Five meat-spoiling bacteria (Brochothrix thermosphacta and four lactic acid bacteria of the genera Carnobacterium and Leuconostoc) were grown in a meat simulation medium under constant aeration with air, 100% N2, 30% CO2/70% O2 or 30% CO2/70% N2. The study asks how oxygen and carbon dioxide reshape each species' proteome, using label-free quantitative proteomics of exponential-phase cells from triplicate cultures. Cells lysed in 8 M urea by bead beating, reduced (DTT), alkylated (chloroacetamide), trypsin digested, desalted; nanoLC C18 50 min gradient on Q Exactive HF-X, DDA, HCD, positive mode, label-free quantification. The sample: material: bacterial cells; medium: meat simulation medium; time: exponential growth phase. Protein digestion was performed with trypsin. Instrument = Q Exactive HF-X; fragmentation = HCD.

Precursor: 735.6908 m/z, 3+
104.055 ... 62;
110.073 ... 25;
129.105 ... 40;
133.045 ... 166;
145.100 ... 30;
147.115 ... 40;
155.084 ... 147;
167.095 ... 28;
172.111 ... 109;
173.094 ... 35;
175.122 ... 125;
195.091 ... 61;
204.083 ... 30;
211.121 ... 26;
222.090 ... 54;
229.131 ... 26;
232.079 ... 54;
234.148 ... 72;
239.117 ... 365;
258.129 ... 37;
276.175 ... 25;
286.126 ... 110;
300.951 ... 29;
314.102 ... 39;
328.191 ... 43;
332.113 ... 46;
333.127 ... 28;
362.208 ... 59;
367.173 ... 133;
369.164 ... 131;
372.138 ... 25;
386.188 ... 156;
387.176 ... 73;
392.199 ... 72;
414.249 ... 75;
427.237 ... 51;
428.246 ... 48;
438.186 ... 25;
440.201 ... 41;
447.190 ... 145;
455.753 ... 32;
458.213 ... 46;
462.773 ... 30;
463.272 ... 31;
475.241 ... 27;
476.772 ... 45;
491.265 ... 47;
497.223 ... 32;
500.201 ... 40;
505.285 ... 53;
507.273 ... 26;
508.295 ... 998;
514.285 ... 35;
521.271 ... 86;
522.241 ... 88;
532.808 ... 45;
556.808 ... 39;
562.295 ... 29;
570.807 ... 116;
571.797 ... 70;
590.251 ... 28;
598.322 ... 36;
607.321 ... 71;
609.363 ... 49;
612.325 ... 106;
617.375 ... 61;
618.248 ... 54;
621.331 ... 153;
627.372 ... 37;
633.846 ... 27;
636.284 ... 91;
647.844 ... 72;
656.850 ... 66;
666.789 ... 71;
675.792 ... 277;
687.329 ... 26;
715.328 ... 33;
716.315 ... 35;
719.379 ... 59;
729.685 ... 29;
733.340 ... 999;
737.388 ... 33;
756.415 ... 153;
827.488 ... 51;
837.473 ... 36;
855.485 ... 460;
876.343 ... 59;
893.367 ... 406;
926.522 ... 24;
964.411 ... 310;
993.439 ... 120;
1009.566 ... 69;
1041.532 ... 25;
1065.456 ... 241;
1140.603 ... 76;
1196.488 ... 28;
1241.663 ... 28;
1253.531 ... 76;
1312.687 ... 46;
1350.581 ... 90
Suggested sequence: THFKLEVPGMTAC(+57.02)PNC(+57.02)GASK, probability 99%
Modifications: carbamidomethylation on C13 and carbamidomethylation on C16 | Molecular formula: C93H149N27O29S3 | Calculated monoisotopic mass: 2204.0177 Da | Error: +14.9 ppm | Matched intensity: 68% | Cleavages seen: 17 of 19 | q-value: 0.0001 | Taxon: Brochothrix thermosphacta | Precursor neutral mass: 2204.051 Da
Ion assignments:
| m/z | ion |
|---|---|
| 104.06 | imm(M) |
| 110.07 | imm(H) |
| 129.11 | y1-H2O |
| 133.05 | imm(C(cam)) |
| 147.12 | y1 |
| 155.08 | internal-PG |
| 173.09 | y4-NH3^2 |
| 204.08 | internal-AC(+57.02)-CO |
| 211.12 | a2 |
| 232.08 | internal-AC(+57.02) |
| 234.15 | y2 |
| 239.12 | b2 |
| 276.18 | internal-FK |
| 286.13 | internal-PGM |
| 333.13 | internal-TAC(+57.02) |
| 362.21 | y4 |
| 367.17 | y7^2 |
| 372.14 | internal-C(+57.02)PN |
| 386.19 | b3 |
| 387.18 | internal-PGMT |
| 428.25 | b7^2 |
| 438.19 | y8-H2O^2 |
| 447.19 | y8^2 |
| 458.21 | internal-PGMTA |
| 476.77 | b8^2 |
| 500.20 | internal-PNC(+57.02)GA |
| 505.29 | b9^2 |
| 514.29 | b4 |
| 522.24 | y5 |
| 562.30 | b10-NH3^2 |
| 570.81 | b10^2 |
| 609.36 | b5-H2O |
| 612.33 | b11-H2O^2 |
| 618.25 | internal-PGMTAC(+57.02) |
| 621.33 | b11^2 |
| 627.37 | b5 |
| 636.28 | y6 |
| 647.84 | b12-H2O^2 |
| 656.85 | b12^2 |
| 666.79 | y13-H2O^2 |
| 675.79 | y13^2 |
| 715.33 | y7-H2O |
| 716.32 | y7-NH3 |
| 729.69 | p-H2O^3 |
| 733.34 | y7 |
| 756.42 | b6 |
| 827.49 | a7 |
| 837.47 | b7-H2O |
| 855.49 | b7 |
| 876.34 | y8-NH3 |
| 893.37 | y8 |
| 964.41 | y9 |
| 1009.57 | b9 |
| 1065.46 | y10 |
| 1140.60 | b10 |
| 1241.66 | b11 |
| 1253.53 | y12 |
| 1312.69 | b12 |
| 1350.58 | y13 |